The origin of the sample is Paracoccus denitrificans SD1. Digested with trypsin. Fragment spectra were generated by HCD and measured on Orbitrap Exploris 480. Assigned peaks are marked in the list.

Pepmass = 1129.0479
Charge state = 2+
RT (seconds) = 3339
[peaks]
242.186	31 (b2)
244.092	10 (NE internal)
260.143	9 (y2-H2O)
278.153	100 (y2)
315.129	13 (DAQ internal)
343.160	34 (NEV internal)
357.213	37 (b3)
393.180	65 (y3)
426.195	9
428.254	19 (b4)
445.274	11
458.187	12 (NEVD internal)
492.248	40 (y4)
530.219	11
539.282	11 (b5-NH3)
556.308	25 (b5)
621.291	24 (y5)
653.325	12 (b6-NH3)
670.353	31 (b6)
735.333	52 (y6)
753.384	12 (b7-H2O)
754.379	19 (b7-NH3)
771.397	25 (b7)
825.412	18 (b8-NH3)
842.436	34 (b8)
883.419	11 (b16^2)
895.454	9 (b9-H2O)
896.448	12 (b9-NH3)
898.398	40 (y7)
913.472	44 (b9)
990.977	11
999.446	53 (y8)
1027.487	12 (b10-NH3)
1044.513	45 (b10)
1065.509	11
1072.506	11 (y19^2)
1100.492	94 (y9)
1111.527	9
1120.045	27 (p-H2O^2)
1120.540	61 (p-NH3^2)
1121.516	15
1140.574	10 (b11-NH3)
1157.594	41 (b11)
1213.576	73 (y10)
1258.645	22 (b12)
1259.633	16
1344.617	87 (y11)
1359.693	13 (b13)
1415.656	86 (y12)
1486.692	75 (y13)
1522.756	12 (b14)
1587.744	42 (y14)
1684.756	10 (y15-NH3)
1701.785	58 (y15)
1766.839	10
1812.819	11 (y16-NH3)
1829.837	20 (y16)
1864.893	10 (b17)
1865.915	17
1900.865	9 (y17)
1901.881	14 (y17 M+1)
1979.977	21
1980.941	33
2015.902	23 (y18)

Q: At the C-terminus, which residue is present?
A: Lysine (K).

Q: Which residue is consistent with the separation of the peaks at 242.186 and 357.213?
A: Gap: 115.027 | Match: aspartate (D) | Residue mass: 115.027

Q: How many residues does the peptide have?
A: The peptide has 20 residues.

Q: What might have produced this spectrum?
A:
1. LKDAQNTAAMLTTYNEVDMK (confident, 99%)